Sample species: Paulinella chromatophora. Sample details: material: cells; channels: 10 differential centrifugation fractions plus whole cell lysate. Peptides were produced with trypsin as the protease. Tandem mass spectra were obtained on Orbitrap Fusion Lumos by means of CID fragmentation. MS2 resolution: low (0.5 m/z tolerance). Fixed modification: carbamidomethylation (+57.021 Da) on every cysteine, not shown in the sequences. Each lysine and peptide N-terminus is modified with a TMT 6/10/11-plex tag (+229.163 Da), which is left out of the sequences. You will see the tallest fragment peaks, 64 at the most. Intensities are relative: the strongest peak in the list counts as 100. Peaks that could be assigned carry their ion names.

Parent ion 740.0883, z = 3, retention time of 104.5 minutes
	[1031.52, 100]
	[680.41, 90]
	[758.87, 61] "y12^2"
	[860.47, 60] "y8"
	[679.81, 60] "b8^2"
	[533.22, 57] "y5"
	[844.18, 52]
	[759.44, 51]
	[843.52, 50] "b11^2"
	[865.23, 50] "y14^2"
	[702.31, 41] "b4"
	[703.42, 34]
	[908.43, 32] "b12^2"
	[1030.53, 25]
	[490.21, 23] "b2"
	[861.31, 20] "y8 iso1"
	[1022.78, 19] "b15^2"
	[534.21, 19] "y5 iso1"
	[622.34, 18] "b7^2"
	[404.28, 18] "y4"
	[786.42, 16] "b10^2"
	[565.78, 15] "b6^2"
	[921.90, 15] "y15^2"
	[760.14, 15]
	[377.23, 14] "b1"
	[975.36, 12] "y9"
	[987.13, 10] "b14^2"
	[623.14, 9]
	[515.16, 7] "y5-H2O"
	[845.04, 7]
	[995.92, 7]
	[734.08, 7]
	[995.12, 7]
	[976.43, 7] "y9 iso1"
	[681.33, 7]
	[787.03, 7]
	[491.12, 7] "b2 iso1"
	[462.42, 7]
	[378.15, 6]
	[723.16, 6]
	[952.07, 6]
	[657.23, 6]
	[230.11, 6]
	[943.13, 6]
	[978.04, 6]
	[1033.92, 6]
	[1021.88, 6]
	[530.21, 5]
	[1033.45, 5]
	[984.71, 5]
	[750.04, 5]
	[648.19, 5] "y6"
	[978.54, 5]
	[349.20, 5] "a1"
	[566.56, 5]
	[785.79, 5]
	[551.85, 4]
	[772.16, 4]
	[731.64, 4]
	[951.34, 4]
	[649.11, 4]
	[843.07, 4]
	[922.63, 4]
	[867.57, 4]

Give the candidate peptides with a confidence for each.
#1 FLPDKAIDLVDESAAR (very strong, 99%)